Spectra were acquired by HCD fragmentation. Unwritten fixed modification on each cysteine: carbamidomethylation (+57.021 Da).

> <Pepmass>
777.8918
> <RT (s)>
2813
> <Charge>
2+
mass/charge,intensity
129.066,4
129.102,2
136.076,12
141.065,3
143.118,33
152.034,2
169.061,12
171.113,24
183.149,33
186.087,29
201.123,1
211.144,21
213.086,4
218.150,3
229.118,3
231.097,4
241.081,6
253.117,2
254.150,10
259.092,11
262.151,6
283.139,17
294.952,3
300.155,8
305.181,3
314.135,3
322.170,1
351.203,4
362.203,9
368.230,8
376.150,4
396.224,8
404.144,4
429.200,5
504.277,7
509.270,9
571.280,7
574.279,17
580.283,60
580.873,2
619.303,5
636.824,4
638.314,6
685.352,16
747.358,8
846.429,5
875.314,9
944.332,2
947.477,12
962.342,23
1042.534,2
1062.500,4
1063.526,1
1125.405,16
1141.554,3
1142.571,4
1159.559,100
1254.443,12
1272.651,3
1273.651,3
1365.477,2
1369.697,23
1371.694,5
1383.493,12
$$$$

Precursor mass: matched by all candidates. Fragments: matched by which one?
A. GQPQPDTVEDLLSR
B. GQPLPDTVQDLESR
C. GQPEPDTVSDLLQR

Answer: B

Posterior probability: 0.99
Assignments:
262.151 y2
504.277 y4
619.303 y5
747.358 y6
846.429 y7
947.477 y8
1062.500 y9
1159.559 y10
580.283 y10(2+)
1272.651 y11
636.824 y11(2+)
1369.697 y12
685.352 y12(2+)
186.087 b2
283.139 b3
396.224 b4
1141.554 y10-H2O
571.280 y10-H2O(2+)
169.061 b2-NH3
368.230 a4
183.149 internal PL-CO
201.123 internal TV
211.144 internal PL
213.086 internal PD
229.118 internal DL
314.135 internal PDT
1273.651 y11 13C